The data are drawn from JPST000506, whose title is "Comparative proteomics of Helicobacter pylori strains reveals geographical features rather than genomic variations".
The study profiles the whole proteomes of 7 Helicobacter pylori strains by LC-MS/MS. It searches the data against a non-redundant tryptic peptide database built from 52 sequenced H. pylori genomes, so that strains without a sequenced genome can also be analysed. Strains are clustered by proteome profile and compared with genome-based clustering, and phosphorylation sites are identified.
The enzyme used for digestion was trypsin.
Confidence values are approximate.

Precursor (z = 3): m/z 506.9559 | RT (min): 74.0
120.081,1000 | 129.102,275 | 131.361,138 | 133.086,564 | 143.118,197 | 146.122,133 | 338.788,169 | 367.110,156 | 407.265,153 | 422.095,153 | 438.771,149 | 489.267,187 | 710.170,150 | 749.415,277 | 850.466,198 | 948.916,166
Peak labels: 489.267 [y4], 749.415 [y6 +FL], 850.466 [y7 +T], 129.102 [a2], 120.081 [imm. F]
Best candidate: VGGIGITATFLDNLK
P(correct): 0.60